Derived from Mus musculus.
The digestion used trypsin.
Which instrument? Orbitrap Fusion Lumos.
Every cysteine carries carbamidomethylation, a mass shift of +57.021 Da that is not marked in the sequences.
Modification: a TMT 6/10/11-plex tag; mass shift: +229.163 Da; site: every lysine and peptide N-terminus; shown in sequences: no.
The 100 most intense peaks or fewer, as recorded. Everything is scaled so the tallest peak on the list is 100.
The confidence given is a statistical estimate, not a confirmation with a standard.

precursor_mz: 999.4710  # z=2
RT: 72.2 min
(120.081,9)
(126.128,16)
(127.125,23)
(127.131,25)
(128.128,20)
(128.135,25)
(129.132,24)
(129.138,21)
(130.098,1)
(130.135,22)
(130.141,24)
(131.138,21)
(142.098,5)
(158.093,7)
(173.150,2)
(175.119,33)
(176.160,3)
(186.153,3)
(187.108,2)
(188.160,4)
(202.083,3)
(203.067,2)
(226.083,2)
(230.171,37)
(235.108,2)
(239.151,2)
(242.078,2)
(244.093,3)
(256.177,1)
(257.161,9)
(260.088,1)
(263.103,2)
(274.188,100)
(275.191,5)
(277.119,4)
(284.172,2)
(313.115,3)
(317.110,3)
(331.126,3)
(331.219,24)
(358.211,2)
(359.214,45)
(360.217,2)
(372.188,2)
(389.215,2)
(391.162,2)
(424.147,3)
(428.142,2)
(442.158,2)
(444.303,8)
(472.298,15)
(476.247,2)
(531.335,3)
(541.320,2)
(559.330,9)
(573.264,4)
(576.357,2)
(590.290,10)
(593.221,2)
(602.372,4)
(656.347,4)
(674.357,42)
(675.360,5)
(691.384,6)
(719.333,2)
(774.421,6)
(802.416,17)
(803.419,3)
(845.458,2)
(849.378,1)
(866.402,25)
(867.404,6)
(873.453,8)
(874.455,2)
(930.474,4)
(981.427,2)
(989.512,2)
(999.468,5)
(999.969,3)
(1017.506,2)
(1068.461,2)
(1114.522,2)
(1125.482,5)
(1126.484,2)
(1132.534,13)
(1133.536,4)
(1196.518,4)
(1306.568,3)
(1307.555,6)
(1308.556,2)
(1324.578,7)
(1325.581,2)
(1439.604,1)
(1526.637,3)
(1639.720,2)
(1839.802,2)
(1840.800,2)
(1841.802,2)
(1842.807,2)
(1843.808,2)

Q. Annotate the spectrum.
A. 175.119 -> y1 +R | 274.188 -> y2 +V | 389.215 -> y3 +D | 476.247 -> y4 +S | 590.290 -> y5 +N | 719.333 -> y6 +E | 866.402 -> y7 +F | 981.427 -> y8 +D | 1068.461 -> y9 +S | 1125.482 -> y10 +G | 1196.518 -> y11 +A | 1324.578 -> y12 +Q | 1439.604 -> y13 +D | 1526.637 -> y14 +S | 1639.720 -> y15 +L | 359.214 -> b1 +E | 472.298 -> b2 +L | 559.330 -> b3 +S | 674.357 -> b4 +D | 802.416 -> b5 +Q | 873.453 -> b6 +A | 930.474 -> b7 +G | 1017.506 -> b8 +S | 1132.534 -> b9 +D | 158.093 -> y1-NH3 | 256.177 -> y2-H2O | 257.161 -> y2-NH3 | 372.188 -> y3-NH3 | 573.264 -> y5-NH3 | 849.378 -> y7-NH3 | 1306.568 -> y12-H2O | 1307.555 -> y12-NH3 | 541.320 -> b3-H2O | 656.347 -> b4-H2O | 1114.522 -> b9-H2O | 331.219 -> a1 | 444.303 -> a2 | 531.335 -> a3 | 774.421 -> a5 | 845.458 -> a6 | 989.512 -> a8 | 999.468 -> p(2+) | 202.083 -> NS internal | 203.067 -> SD internal | 235.108 -> DF-CO internal | 242.078 -> GSD-H2O internal | 244.093 -> DQ internal | 260.088 -> GSD internal | 263.103 -> DF internal | 277.119 -> FE internal | 313.115 -> SDQ-H2O internal | 317.110 -> NSD internal | 331.126 -> SDQ internal | 391.162 -> FEN internal | 120.081 -> imm. F | 230.171 -> intact tag | 126.128 -> tag reporter | 127.125 -> tag reporter | 127.131 -> tag reporter | 128.128 -> tag reporter | 128.135 -> tag reporter | 129.132 -> tag reporter | 129.138 -> tag reporter | 130.135 -> tag reporter | 130.141 -> tag reporter | 131.138 -> tag reporter | 275.191 -> y2+i | 360.217 -> b1+i | 675.360 -> b4+i | 803.419 -> b5+i | 867.404 -> y7+i | 874.455 -> b6+i | 999.969 -> p(2+)+i | 1126.484 -> y10+i | 1133.536 -> b9+i | 1308.556 -> y12-NH3+i | 1325.581 -> y12+i

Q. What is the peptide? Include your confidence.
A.
1) ELSDQAGSDFENSDVR (confidence 99%)

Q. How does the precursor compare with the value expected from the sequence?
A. The calculated m/z is 999.4661, so the error is +4.9 ppm.

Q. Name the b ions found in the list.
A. b1, b2, b3, b4, b5, b6, b7, b8 and b9.

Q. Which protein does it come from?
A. Heat shock 70 kDa protein 12A (Hspa12a, Q8K0U4), residues 183 to 198.